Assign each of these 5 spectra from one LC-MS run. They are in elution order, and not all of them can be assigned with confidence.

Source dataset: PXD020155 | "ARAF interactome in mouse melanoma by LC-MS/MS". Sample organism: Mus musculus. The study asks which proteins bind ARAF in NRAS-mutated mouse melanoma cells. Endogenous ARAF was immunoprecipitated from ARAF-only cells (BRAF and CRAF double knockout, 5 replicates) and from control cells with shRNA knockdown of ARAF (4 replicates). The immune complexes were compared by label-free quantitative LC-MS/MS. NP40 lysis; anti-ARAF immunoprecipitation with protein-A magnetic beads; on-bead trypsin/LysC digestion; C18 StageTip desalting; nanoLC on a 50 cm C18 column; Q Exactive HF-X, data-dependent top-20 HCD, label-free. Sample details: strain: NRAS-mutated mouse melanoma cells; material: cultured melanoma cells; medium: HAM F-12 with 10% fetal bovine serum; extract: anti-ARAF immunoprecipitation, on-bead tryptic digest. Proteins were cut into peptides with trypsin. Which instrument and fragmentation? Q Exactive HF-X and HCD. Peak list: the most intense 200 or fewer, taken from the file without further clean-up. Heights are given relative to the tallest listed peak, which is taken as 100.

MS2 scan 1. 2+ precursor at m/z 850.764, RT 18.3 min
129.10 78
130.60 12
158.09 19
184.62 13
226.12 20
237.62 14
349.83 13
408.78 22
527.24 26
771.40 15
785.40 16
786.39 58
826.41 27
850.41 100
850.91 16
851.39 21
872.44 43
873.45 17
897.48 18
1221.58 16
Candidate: no reliable match
Neutral mass: 1699.513 Da

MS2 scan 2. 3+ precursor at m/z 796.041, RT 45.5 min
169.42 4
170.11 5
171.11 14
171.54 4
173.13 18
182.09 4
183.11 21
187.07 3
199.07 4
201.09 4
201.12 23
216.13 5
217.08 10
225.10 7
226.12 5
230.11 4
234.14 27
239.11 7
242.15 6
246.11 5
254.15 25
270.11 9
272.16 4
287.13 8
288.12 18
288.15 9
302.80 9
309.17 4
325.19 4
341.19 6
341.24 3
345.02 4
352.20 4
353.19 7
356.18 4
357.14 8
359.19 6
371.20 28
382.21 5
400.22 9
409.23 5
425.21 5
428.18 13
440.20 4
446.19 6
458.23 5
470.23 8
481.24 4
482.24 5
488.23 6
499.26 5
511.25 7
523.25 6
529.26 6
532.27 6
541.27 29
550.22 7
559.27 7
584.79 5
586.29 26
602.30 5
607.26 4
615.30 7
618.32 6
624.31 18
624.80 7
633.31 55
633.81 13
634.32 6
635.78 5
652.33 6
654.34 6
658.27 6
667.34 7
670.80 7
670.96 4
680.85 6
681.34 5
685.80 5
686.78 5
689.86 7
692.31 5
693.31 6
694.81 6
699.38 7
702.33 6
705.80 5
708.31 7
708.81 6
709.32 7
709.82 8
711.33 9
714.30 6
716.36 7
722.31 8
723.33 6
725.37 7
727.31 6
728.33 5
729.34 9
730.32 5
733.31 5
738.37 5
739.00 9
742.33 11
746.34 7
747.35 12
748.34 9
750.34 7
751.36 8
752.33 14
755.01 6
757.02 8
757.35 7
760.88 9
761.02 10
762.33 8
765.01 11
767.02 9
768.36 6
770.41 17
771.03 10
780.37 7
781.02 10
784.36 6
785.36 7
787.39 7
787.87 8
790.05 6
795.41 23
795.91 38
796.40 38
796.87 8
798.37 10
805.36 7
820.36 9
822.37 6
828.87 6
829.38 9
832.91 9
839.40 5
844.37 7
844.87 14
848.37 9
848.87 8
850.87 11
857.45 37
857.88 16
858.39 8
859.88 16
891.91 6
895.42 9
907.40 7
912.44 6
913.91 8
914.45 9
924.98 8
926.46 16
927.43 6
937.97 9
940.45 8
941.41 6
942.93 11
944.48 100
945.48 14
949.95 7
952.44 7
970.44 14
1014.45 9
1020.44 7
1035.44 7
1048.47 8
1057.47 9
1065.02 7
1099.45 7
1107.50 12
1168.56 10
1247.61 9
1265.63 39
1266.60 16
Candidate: unidentified
Neutral mass: 2385.101 Da

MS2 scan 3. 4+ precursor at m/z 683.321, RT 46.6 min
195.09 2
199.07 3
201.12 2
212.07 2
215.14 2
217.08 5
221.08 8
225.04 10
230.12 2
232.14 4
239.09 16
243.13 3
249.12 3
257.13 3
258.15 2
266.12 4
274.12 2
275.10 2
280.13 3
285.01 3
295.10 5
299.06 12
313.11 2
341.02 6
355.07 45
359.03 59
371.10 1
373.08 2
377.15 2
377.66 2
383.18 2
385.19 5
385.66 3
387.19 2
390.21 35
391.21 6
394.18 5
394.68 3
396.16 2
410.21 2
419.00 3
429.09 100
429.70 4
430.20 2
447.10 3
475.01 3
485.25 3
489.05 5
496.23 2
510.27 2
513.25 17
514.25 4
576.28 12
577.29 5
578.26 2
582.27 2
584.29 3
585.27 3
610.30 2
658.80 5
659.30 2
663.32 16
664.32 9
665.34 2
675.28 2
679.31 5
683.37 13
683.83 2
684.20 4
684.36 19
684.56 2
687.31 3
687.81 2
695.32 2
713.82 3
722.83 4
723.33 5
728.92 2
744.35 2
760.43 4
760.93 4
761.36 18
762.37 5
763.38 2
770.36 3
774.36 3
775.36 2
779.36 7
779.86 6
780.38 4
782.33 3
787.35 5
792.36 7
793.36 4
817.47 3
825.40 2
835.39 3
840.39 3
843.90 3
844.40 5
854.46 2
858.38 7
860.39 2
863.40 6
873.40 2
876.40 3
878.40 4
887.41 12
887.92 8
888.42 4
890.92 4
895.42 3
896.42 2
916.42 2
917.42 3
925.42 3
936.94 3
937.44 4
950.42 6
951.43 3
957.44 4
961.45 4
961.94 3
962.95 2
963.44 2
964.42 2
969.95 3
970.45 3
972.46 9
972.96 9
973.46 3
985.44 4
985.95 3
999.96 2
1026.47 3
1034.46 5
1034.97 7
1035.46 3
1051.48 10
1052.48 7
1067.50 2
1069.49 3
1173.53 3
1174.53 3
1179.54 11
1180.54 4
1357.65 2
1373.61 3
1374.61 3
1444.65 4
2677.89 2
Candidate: unassigned
Neutral mass: 2729.255 Da

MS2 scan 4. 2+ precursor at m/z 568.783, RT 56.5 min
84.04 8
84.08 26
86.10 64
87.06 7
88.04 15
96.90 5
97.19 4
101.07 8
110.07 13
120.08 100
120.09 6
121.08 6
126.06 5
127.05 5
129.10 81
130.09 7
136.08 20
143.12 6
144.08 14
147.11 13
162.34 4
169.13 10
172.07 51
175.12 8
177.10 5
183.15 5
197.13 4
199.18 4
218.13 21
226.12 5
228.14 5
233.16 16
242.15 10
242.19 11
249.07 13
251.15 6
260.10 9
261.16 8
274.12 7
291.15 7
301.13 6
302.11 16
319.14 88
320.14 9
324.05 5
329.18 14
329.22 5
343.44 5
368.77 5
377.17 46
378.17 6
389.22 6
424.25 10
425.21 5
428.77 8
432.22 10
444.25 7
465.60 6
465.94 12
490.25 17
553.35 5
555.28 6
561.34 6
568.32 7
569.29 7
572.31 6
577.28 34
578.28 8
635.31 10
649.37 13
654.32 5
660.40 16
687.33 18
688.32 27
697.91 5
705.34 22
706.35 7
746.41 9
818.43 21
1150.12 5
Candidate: no reliable match
Neutral mass: 1135.551 Da

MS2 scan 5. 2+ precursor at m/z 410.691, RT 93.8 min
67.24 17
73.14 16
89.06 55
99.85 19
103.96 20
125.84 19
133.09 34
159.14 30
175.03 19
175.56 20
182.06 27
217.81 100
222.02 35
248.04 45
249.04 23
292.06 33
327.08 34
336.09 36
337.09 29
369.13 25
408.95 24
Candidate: unidentified
Neutral mass: 819.367 Da